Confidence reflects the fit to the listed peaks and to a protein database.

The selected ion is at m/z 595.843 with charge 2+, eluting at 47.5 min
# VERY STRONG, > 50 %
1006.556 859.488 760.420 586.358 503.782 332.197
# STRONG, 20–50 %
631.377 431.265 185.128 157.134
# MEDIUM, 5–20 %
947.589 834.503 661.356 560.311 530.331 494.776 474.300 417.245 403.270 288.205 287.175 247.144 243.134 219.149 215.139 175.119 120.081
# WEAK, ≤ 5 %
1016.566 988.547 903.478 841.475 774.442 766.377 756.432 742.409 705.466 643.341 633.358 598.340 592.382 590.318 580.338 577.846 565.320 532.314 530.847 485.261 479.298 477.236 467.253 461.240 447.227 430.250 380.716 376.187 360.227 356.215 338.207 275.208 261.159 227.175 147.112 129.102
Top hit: ALFVETLELR 99%
Mods: none
Calculated mass: 1189.6707 Da
Intensity explained: 85%
Precursor neutral mass: 1189.671 Da
Annotated peaks:
y6	760.42
y8++	503.78
y7	859.49
y8	1006.56
b3	332.20
b2	185.13
y5	631.38
a2	157.13
b4	431.27
imm(F)	120.08
y3	417.25
b5	560.31
y4	530.33
FV internal	247.14
a4	403.27
FV-CO internal	219.15
y8-H2O++	494.78
y2	288.21
LE internal	243.13
b6	661.36
TL internal	215.14
y1	175.12
b7-H2O	756.43
FVE internal	376.19
y6-H2O	742.41
a5	532.31
b7	774.44
b8	903.48
y7-H2O	841.48
b6-H2O	643.34
LEL internal	356.22
y7++	430.25
LF internal	261.16
b9	1016.57
y8-H2O	988.55
LEL-H2O internal	338.21
FVET internal	477.24
a6	633.36
y6++	380.72
LFV internal	360.23

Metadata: Sample conditions: run type: standard. Acquired with HCD fragmentation. No biological sample was used; the peptides were synthesised.